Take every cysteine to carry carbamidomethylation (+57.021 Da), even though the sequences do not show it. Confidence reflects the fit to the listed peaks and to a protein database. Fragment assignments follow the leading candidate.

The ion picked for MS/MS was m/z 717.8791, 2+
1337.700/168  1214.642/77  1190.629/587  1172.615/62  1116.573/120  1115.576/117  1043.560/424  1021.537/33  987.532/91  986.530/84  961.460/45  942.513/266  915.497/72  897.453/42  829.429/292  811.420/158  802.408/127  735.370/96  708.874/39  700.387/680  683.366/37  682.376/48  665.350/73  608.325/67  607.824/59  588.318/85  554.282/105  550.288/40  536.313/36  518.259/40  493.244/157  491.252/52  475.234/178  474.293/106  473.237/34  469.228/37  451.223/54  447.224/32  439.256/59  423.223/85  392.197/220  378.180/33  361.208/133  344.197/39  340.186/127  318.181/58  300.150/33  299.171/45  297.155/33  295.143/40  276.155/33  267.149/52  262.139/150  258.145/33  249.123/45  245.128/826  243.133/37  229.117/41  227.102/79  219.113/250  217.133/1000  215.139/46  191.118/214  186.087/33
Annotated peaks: 262.139: y2, 361.208: y3, 474.293: y4, 700.387: y6, 829.429: y7, 942.513: y8, 1043.560: y9, 1190.629: y10, 1337.700: y11, 245.128: b2, 392.197: b3, 493.244: b4, 735.370: b6, 961.460: b8, 682.376: y6-H2O, 683.366: y6-NH3, 811.420: y7-H2O, 1172.615: y10-H2O, 475.234: b4-H2O, 588.318: b5-H2O, 217.133: a2, 708.874: precursor-H2O 2+, 215.139: int. TI, 227.102: int. EP, 243.133: int. IE, 249.123: int. FT, 267.149: int. FF-CO, 295.143: int. FF, 340.186: int. IEP, 439.256: int. PEIV, 469.228: int. IEPE, 491.252: int. FTIE, 554.282: int. PEIVD
Call: PFFTIEPEIVDK, near certain
Modifications: none | Chemical formula: C69H103N13O20 | Precursor error: -0.4 ppm | Intensity explained: 75% | Bonds covered: 9 of 11 | Taxon: Aquifex aeolicus | Measured neutral mass: 1433.744 Da

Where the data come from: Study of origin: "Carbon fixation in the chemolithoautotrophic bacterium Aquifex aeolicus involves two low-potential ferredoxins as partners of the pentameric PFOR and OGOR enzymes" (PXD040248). The sample was prepared from Aquifex aeolicus. Sample details: strain: VF5; material: cells; medium: SME mineral medium with thiosulfate under H2/CO2; time: late exponential phase; extract: total protein extract (5% SDS), S-Trap digestion. enzyme=trypsin. Data were collected with HCD fragmentation on Q Exactive.